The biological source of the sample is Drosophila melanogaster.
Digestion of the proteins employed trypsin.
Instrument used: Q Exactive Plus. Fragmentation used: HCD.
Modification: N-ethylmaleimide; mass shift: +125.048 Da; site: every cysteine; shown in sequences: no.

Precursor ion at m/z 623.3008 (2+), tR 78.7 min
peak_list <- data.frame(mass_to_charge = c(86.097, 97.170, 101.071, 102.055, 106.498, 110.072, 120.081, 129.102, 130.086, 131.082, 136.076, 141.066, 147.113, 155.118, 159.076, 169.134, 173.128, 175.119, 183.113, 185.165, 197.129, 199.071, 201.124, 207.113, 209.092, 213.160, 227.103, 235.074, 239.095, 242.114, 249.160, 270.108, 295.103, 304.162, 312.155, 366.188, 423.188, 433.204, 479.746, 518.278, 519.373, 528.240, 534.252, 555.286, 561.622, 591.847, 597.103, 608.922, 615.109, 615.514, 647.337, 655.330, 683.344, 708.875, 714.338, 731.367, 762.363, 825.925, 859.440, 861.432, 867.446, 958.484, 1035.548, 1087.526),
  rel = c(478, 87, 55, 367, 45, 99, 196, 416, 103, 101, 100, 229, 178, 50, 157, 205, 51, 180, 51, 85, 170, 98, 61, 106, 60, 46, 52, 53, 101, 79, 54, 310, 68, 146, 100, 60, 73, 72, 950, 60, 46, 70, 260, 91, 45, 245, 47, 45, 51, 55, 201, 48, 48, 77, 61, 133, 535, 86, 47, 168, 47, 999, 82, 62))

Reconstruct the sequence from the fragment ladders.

With a charge of 2+, the precursor at m/z 623.3008 amounts to 1244.587 Da as a neutral molecule.

y series from the C-terminal end, starting value H2O + H+ (19.018):
y1 175.119: +156.101 = R
y2 304.162: +129.043 = E
y3 433.204: +129.042 = E
y4 534.252: +101.048 = T
y5 647.337: +113.085 = L/I
y6 762.363: +115.026 = D
y7 861.432: +99.069 = V
y8 958.484: +97.052 = P
y9 1087.526: +129.042 = E
End of the y ladder to MH+: 158.07 = a gap, perhaps A + S, or G + T

These steps get as far as {158.07}EPVDLTEER, leaving the gaps open. Leu and Ile weigh the same, so both are written L.

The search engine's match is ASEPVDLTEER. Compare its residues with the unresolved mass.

The gap of 158.07 is AS, calculated 158.069.
Its calculated mass is 1244.588 Da, and the precursor gives 1244.587.

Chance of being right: 99%
Marked peaks: 958.48 (y8); 479.75 (y8++); 762.36 (y6); 86.10 (imm. L/I); 102.06 (imm. E); 270.11 (b3-H2O); 534.25 (y4); 141.07 (b2-H2O); 169.13 (internal-PV-CO); 647.34 (y5); 175.12 (y1); 197.13 (internal-PV); 861.43 (y7); 159.08 (b2); 304.16 (y2); 131.08 (a2); 312.16 (internal-PVD); 433.20 (y3); 1087.53 (y9); 209.09 (internal-EP-H2O); 227.10 (internal-EP); 655.33 (internal-PVDLTE)